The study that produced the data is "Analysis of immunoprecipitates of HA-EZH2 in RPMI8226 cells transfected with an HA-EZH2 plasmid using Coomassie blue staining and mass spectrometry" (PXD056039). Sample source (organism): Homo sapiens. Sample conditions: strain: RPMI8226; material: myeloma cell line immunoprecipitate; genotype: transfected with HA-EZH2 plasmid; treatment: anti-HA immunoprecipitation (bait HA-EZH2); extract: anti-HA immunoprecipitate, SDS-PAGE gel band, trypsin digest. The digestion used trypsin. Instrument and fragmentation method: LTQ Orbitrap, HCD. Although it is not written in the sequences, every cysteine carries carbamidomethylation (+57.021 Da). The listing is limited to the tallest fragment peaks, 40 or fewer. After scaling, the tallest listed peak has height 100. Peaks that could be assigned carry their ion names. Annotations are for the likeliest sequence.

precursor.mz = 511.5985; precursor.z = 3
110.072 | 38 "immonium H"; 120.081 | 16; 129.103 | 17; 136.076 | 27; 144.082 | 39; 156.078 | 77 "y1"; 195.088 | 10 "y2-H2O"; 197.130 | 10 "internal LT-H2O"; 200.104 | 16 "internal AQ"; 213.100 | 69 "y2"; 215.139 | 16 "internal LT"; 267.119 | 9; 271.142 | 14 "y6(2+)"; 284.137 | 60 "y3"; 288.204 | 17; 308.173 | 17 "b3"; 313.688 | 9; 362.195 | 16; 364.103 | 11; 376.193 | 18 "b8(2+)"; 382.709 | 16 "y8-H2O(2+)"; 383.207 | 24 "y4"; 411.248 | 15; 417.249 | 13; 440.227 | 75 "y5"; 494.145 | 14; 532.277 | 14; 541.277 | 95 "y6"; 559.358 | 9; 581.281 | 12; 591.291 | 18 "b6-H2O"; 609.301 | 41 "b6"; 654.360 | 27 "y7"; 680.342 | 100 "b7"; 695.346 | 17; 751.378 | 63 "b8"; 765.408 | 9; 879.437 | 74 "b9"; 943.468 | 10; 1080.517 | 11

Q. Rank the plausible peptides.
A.
1. AVHN(deam)SVAAQLTGVAGH (highly likely)